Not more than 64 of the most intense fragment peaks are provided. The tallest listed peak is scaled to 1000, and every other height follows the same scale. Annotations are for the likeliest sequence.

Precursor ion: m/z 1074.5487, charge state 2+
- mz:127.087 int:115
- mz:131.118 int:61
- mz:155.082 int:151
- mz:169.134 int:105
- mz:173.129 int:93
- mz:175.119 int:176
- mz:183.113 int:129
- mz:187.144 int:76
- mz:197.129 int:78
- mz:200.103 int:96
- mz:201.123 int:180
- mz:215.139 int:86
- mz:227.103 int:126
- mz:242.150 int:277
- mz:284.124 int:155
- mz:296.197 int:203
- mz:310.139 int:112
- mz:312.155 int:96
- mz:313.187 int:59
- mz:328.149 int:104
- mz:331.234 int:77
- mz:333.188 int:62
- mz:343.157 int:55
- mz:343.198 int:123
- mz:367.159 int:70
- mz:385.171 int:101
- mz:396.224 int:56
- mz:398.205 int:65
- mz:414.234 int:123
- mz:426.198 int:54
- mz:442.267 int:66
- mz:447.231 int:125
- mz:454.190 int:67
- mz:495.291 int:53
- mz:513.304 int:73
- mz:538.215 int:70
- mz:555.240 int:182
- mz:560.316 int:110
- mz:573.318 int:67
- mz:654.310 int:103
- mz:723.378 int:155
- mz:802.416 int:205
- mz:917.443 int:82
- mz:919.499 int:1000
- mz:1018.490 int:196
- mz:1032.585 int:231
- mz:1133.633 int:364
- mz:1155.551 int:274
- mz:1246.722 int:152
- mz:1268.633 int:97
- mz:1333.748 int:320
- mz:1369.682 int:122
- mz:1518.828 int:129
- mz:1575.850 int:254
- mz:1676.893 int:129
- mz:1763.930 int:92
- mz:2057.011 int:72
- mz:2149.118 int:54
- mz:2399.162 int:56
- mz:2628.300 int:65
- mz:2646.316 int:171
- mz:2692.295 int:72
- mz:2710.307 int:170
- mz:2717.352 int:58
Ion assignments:
y1 +R: 175.119
y3 +SA: 333.188
y4 +N: 447.231
y5 +L: 560.316
y6 +Y: 723.378
y8 +PV: 919.499
y9 +L: 1032.585
y10 +T: 1133.633
y11 +L: 1246.722
y12 +S: 1333.748
y14 +GQ: 1518.828
y15 +G: 1575.850
y16 +T: 1676.893
y17 +S: 1763.930
b2 +GP: 155.082
b3 +E: 284.124
b4 +T: 385.171
b4-H2O: 367.159
b5-H2O: 454.190
b6-H2O: 555.240
a2: 127.087
int. PV-CO: 169.134
int. SL-CO: 173.129
int. SL-H2O: 183.113
int. LT-CO: 187.144
int. PV: 197.129
int. SL: 201.123
int. LT: 215.139
int. PE: 227.103
int. PET-H2O: 310.139
int. PET: 328.149
What it could be:
  GPETSTGGQSLTLPVYLNSAR [99%]
Mods: none
Formula: C92H150N26O33
Theoretical neutral mass: 2147.0859 Da
Precursor mass error: -1.4 ppm
Explained intensity: 60%
Cleavages seen: 16 of 20
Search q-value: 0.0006
Order not shown by the fragments: G1-P2, G8-Q9, P14-V15, S19-A20

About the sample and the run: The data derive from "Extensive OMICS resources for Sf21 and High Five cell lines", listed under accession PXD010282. Species in the dataset: Spodoptera frugiperda and Trichoplusia ni. Recorded for this sample: strain: Sf21; material: cells; extract: tryptic peptides, high pH reversed-phase prefractionated; method: MaxQuant Andromeda peak list, HCD FTMS. The digestion used trypsin. Processing: isotope clusters collapsed and converted to charge 1; other peaks left as measured.